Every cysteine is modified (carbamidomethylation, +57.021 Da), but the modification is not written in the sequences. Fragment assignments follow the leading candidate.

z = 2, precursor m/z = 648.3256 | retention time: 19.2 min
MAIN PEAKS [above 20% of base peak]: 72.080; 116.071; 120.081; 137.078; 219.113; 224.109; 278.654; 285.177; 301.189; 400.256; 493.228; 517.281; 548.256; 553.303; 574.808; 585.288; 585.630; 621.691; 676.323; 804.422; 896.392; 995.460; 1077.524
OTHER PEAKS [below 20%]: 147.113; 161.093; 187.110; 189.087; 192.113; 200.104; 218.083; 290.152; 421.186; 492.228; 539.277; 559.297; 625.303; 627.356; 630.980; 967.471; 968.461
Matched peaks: 72.080: imm. V | 120.081: imm. F | 147.113: y1 | 187.110: y2-NH3 | 219.113: b2 | 290.152: b3 | 301.189: y3 | 400.256: y4 | 492.228: b5 | 539.277: y11²⁺ | 804.422: y8 | 896.392: b9 | 967.471: a10 | 995.460: b10 | 1077.524: y11
Candidates:
* FAAAMGVPEVPGK and a sodium ion in place of a proton (+21.982 Da), position not fixed by the fragments (0.90)

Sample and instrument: Taxonomy: Equus caballus. Sample details: material: spermatozoa; method: reversed-phase UHPLC, positive ESI, Q-TOF, auto MS/MS, label-free. Digested with trypsin. Fragmentation by CID.